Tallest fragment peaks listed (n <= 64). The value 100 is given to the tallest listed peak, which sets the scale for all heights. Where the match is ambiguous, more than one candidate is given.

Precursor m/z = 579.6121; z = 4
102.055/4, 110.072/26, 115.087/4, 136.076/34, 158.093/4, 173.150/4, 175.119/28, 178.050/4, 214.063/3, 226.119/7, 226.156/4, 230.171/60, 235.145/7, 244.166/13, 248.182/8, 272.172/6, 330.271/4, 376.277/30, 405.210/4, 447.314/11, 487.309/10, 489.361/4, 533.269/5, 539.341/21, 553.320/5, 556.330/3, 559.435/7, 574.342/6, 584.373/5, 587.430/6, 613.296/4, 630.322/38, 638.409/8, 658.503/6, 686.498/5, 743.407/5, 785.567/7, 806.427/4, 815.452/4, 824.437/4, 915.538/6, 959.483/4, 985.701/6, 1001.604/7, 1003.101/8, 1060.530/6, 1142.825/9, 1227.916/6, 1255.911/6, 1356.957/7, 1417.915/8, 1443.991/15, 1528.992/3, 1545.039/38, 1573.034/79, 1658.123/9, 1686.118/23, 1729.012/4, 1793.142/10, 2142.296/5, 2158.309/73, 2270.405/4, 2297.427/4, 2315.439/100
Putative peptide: (+229.16)-K(+229.16)VVK(+229.16)ITSEIPQTER [99%]
PTMs: a TMT 6/10/11-plex tag on the N-terminus, a TMT 6/10/11-plex tag on K1 and a TMT 6/10/11-plex tag on K4
Molecular formula: C95[13C]12H186N23[15N]3O29
Explained intensity: 57%
Backbone bonds with an ion: 12 of 13
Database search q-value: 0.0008
Measured neutral mass: 2314.419 Da
Order taken from the database: T12-E13
What each peak is: parent 2315.44, b8 1573.03, whole tag 230.17, a8 1545.04, y5 630.32, y1 175.12, b9 1686.12, b7 1443.99, a9 1658.12, b4 1142.83, b6 1356.96, a1 559.44, b3 785.57, b1 587.43, a5 1227.92, a2 658.50, y9 1060.53, b5 1255.91, b2 686.50, y4 533.27, y6 743.41, y5-NH3 613.30, y3 405.21, y8 959.48, y1-NH3 158.09, imm(E) 102.06, y13 1729.01

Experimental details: Organism of origin: Homo sapiens. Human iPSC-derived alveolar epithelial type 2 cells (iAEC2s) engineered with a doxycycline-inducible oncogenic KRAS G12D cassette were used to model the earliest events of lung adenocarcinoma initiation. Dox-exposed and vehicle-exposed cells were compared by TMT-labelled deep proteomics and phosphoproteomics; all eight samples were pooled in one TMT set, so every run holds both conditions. The enzyme used for digestion was trypsin. The instrument used was Q Exactive HF-X. The software merged each recognised isotope cluster into one peak at charge 1.